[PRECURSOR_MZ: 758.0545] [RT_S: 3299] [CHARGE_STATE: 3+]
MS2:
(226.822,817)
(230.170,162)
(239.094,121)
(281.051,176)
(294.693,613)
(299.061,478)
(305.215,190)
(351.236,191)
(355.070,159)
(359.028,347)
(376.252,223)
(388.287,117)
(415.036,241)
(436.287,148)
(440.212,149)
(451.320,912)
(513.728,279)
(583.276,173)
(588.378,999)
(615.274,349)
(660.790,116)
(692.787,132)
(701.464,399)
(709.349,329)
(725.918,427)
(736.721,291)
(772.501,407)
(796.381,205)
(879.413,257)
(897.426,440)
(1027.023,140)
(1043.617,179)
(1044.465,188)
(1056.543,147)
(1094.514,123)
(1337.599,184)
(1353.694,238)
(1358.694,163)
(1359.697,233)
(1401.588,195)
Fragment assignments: 451.320 is y1; 588.378 is y2; 294.693 is y2^2; 701.464 is y3; 351.236 is y3^2; 772.501 is y4; 436.287 is y5^2; 1043.617 is y7; 376.252 is b1; 709.349 is b3; 796.381 is b4; 897.426 is b5; 1044.465 is b6; 1401.588 is b10; 1358.694 is y10-NH3; 879.413 is b5-H2O; 1094.514 is b7-CH4SO; 1337.599 is b10-CH4SO; 736.721 is parent-CH4SO^3; 305.215 is tag ion; 1359.697 is y10-NH3 13C
First choice: (tmtpro)-AW(diox)DSTM(ox)NAGDVALHK(tmtpro) (prob. 90%)
Chemical formula: C85[13C]14H156N22[15N]4O32S
Share of listed intensity explained: 59%
Bonds covered: 11 of 14
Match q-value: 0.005
Source protein: Uncharacterized protein (Bd2212, Q6ML11)
Protein's organism: Bdellovibrio bacteriovorus
Precursor neutral mass: 2271.142 Da

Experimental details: Protein cleavage by trypsin. Mass spectrometer: Orbitrap Fusion Lumos.